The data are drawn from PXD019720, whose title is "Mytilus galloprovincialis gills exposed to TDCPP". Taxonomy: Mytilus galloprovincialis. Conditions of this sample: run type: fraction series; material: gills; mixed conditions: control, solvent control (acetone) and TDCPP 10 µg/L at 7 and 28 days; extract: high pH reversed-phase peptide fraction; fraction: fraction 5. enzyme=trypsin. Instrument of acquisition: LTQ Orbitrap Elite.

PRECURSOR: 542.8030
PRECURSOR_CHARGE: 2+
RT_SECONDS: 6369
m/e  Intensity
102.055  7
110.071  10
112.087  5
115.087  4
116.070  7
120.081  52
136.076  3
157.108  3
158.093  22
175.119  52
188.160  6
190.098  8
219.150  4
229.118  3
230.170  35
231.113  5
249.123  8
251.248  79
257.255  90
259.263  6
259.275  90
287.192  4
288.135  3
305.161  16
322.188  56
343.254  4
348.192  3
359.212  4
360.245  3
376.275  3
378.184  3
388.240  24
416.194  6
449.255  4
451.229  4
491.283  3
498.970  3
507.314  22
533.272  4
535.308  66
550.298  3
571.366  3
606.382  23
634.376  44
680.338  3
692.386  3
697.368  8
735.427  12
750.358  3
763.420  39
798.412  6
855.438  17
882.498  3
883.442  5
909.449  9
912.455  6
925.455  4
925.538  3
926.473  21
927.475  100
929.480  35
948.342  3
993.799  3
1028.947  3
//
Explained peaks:
y_1 +R: 175.119
y_2 +F: 322.188
y_3 +E: 451.229
y_4 +V: 550.298
y_5 +F: 697.368
y_6 +T: 798.412
b_1 +[TMT6plex]-G: 287.192
b_2 +T: 388.240
b_3 +F: 535.308
b_4 +V: 634.376
b_5 +E: 763.420
y_1-H2O: 157.108
y_1-NH3: 158.093
y_2-NH3: 305.161
y_4-NH3: 533.272
y_5-NH3: 680.338
a_2: 360.245
a_3: 507.314
a_4: 606.382
a_5: 735.427
internal TFV: 348.192
imm E: 102.055
imm R-NH3: 112.087
imm F: 120.081
whole tag: 230.170
Top hit: [TMT6plex]-GTFVEFR (0.99)
Modifications: a TMT 6/10/11-plex tag on the N-terminus
Chemical formula: C48[13C]4H78N11[15N]O13
Precursor mass error: -0.1 ppm
Matched intensity: 47%
Bonds covered: 6 of 6
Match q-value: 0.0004
Organism: Mytilus galloprovincialis
Observed mass: 1083.591 Da